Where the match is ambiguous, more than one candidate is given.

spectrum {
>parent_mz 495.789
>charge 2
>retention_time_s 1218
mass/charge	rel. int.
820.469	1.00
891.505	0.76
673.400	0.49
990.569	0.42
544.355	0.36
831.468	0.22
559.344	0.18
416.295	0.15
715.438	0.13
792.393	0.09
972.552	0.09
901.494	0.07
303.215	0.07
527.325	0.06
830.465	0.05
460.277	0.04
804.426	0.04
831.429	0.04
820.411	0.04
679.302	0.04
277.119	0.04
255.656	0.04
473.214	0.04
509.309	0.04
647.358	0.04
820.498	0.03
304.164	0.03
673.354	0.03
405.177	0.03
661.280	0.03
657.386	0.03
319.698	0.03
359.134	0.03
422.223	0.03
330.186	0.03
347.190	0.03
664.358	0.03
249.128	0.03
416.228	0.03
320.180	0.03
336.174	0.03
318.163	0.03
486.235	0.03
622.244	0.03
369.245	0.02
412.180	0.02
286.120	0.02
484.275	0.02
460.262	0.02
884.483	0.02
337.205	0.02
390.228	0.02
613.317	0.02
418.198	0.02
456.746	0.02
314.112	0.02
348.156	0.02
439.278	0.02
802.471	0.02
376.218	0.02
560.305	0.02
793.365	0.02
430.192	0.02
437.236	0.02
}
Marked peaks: 303.215 -> y2+, 416.295 -> y3+, 544.355 -> y4+, 673.400 -> y5+, 337.205 -> y5++, 820.469 -> y6+, 891.505 -> y7+, 527.325 -> y4-NH3+, 990.569 -> parent+, 277.119 -> int(FE), 348.156 -> int(AFE), 405.177 -> int(FEQ)
Sequence: VAFEQLKR [very strong, 99%]
Elemental formula: C45H75N13O12 | Calculated mass: 989.5658 Da | Share of listed intensity explained: 62% | Backbone bonds with an ion: 6 of 7 | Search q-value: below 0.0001 | Protein's organism: Caulobacter vibrioides
Probably mixed in: SADGVVIEAK [z=2] - 347.190 -> y3+, 430.192 -> b5+, 460.277 -> y4+, 559.344 -> y5+, 715.438 -> y7+, 830.465 -> y8+, 901.494 -> y9+

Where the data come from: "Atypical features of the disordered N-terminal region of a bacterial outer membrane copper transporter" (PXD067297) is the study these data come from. Source species: Caulobacter vibrioides NA1000. Caulobacter vibrioides strains with mutated or truncated PcoB (outer membrane copper transporter) and PcoA were compared by proteomics of periplasmic/outer membrane fractions. The study asks how the PcoB N-terminal domain affects PcoA and PcoB abundance and stability. The proteins were cleaved with trypsin. Instrument: timsTOF Pro.